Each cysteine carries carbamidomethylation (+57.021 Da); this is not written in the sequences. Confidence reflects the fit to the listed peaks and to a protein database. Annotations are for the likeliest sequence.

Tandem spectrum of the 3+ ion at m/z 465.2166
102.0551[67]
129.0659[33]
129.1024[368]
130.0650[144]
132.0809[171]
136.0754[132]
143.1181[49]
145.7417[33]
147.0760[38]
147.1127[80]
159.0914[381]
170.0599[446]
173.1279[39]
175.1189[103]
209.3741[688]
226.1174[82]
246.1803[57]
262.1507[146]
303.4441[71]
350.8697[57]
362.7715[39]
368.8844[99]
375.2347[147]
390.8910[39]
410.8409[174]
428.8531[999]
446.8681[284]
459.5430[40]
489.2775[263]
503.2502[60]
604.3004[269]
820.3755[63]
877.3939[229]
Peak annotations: 175.1189 -> y1; 262.1507 -> y2; 375.2347 -> y3; 489.2775 -> y4; 604.3004 -> y5; 820.3755 -> y7; 877.3939 -> y8; 503.2502 -> y9(2+); 459.5430 -> p-NH3(3+); 102.0551 -> imm. E; 159.0914 -> imm. W
Assignment: WSDKGSEN[+0.9840]NLSR (prob. 90%); else WSDKGSENN[+0.9840]LSR (prob. 5%)
PTMs: deamidation on N8
Molecular formula: C57H88N18O23
Precursor mass error: +0.7 ppm
Explained intensity: 30%
Backbone bonds with an ion: 8 of 11
Stretches of unproven order: W1-D3, S6-E7

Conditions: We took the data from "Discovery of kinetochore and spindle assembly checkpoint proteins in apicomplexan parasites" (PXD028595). The sample material stems from Plasmodium berghei anka. Instrument for these spectra: Q Exactive HF.